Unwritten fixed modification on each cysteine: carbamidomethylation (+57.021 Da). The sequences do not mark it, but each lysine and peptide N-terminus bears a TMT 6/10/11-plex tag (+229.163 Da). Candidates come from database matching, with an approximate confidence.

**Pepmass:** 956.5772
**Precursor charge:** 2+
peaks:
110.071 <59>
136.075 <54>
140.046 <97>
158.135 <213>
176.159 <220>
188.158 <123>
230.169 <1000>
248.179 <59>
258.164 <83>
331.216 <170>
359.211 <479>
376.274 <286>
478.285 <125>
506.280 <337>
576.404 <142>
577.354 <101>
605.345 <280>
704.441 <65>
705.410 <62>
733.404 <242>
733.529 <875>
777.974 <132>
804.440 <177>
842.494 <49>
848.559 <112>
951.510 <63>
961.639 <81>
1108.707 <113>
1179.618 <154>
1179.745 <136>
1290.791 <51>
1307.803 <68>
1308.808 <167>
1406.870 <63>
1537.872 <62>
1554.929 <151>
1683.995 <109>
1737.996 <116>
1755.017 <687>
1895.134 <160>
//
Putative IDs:
1) EFVQAFLDKK: confident
Calculated mass: 1911.1438 Da; Error: -2.1 ppm; Bonds covered: 9 of 9; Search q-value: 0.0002; Source protein: Protein disulfide-isomerase (NEMVEDRAFT_v1g118540, A7SHH5); Residues: 338-347; Protein's organism: Nematostella vectensis; Precursor neutral mass: 1911.140 Da
Fragment ions: 376.274 is y1 | 733.529 is y2 | 848.559 is y3 | 961.639 is y4 | 1108.707 is y5 | 1179.745 is y6 | 1307.803 is y7 | 1406.870 is y8 | 359.211 is b1 | 506.280 is b2 | 605.345 is b3 | 733.404 is b4 | 804.440 is b5 | 951.510 is b6 | 1179.618 is b8 | 331.216 is a1 | 478.285 is a2 | 577.354 is a3 | 705.410 is a4 | 230.169 is tag ion

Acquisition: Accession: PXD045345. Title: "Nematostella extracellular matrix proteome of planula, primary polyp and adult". Origin (species): Nematostella vectensis. Protease for the digest: trypsin. The mass spectrometer was Q Exactive.